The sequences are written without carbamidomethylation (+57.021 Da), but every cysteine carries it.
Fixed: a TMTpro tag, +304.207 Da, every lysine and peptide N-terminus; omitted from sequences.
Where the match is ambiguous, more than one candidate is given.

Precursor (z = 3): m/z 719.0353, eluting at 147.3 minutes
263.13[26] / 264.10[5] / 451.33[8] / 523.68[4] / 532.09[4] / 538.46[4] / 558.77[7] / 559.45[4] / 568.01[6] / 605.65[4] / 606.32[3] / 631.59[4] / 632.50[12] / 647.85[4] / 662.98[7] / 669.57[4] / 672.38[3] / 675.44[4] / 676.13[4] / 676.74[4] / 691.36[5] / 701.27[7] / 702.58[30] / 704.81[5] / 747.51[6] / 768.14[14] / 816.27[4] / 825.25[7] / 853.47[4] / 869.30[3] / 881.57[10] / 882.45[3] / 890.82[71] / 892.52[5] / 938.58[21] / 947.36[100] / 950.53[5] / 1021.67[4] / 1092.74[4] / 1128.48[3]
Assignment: VTEIDNSAESAINMLPF - 90%
Modified residues: only the fixed ones; Intensity explained: 69%; Backbone bonds with an ion: 9 of 16; Protein's organism: Mus musculus; Observed mass: 2154.084 Da
Fragment matches: 263.13 is y2+, 892.52 is y8+, 1021.67 is y9+, 1092.74 is y10+, 747.51 is b4+, 568.01 is b8++, 632.50 is b9++, 676.13 is b10++, 768.14 is b12++, 825.25 is b13++, 890.82 is b14++, 947.36 is b15++, 702.58 is b11-H2O++, 881.57 is b14-H2O++, 606.32 is a3+

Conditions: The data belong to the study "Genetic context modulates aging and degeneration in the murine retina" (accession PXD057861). Species of origin: Mus musculus. Recorded for this sample: material: retina; mixed conditions: nine mouse strains at 4, 12 and 18 months, both sexes, plus pooled carrier channel. Cleavage enzyme: trypsin. Mass spectrometer: Orbitrap Eclipse. Fragmentation method: CID. Fragment masses are of low resolution, good to about 0.5 m/z.